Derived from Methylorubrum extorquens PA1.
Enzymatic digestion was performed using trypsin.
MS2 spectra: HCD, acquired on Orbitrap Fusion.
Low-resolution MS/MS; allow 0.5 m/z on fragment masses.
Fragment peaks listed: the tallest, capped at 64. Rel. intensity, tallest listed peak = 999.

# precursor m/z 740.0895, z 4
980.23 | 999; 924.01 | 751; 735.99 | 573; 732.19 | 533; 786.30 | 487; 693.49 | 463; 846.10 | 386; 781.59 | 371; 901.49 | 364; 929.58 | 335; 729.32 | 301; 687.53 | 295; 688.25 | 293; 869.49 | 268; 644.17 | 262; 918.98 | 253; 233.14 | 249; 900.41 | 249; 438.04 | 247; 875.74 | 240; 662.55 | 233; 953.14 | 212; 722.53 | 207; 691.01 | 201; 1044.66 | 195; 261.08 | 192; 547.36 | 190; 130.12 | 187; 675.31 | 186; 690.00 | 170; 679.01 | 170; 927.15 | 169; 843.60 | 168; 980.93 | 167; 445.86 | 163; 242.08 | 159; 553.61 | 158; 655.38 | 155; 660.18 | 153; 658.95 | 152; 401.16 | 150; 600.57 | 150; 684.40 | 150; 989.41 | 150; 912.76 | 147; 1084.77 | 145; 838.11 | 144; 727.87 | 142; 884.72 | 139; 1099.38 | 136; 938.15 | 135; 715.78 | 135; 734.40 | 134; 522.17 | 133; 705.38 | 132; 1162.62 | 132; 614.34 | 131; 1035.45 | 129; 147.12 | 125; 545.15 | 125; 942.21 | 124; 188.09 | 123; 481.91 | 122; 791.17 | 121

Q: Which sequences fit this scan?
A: TSAYGHFGREPDADGGFSWEKTDLADK
Match confidence: high
Runners-up: n/a

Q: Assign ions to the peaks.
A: y1+ = 147.12, y15+++ = 547.36, y20+++ = 732.19, y23+++ = 846.10, y24+++ = 900.41, y25+++ = 924.01, b15++ = 781.59, b20++ = 1084.77, y1-NH3+ = 130.12, y8-H2O+ = 901.49, b3-H2O+ = 242.08, y9++ or b10++ = 553.61